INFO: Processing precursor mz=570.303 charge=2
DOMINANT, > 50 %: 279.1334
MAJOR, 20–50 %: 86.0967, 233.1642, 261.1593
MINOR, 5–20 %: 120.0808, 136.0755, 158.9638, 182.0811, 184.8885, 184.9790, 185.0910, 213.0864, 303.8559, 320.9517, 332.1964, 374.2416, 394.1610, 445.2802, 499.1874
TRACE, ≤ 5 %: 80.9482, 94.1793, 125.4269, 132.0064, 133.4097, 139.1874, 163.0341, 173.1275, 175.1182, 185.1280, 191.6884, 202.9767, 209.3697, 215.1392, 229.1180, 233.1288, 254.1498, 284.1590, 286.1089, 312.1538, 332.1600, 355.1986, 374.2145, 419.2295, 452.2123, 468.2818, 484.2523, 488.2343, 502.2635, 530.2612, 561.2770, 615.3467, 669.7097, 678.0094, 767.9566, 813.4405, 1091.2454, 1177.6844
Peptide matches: {"IFIASTIDPY": "very strong, 99%"}
PTMs: none; Formula: C55H82N10O16; Monoisotopic mass: 1138.5910 Da; Protein's organism: Candidatus Nitrosocaldus; Specificity: one end was not made by the enzyme; Residues the ladder does not order: I1-F2, S5-I7
Ion assignments: 86.10 (immonium L/I), 120.08 (immonium F), 136.08 (immonium Y), 182.08 (y1), 185.09 (DP-CO internal), 185.13 (IA internal), 213.09 (DP internal), 215.14 (TI internal), 229.12 (ID internal), 233.16 (a2), 261.16 (b2), 279.13 (y2), 332.20 (FIA internal), 374.24 (b3), 394.16 (y3), 419.23 (FIAS internal), 445.28 (b4), 615.35 (b6-H2O)

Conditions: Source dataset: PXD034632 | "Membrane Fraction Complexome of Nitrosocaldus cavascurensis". Species: Candidatus Nitrosocaldus cavascurensis. The sample was digested using trypsin. Run on Q Exactive HF. These are deconvoluted peaks, so an ion of higher charge, the precursor included, can appear at its 1+ m/z.